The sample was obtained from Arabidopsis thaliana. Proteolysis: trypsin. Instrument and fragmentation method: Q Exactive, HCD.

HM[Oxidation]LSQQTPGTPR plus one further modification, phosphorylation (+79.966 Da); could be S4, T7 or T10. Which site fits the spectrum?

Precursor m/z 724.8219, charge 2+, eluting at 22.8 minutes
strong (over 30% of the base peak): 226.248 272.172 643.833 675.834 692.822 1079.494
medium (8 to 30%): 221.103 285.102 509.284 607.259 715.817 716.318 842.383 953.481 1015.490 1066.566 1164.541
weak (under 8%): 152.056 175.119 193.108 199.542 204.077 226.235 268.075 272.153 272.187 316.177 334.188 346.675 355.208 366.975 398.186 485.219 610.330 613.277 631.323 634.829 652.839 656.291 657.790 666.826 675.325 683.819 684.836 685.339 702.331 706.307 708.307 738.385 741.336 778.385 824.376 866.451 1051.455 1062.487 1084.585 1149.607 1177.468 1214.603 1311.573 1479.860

The residue carrying it is T10: HM[Oxidation]LSQQTPGT[Phospho]PR. What is seen for y5 at 607.259 and b7 at 842.383 fits T10 and does not fit T7. A modification at T10 accounts for y5 at 607.259, b6 at 741.336 and b7 at 842.383, whereas one at S4 does not.

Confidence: 99%
Identified fragments: 272.172 = y2; 675.834 = precursor-H3PO4++; 692.822 = precursor-CH4SO++; 1079.494 = b10-H3PO4; 285.102 = b2; 607.259 = y5; 1164.541 = y10; 1066.566 = y10-H3PO4; 842.383 = b7; 716.318 = precursor-H2O++ M+1; 221.103 = b2-CH4SO; 715.817 = precursor-H2O++; 509.284 = y5-H3PO4; 953.481 = y9-H3PO4; 741.336 = b6; 1051.455 = y9; 708.307 = y6; 778.385 = b7-CH4SO; 398.186 = b3; 656.291 = y11++; 824.376 = b7-H2O; 175.119 = y1; 1177.468 = b10; 613.277 = b5; 1311.573 = y11; 485.219 = b4; 610.330 = y6-H3PO4; 334.188 = b3-CH4SO; 866.451 = y8-H3PO4; 738.385 = y7-H3PO4; 355.208 = y3-H3PO4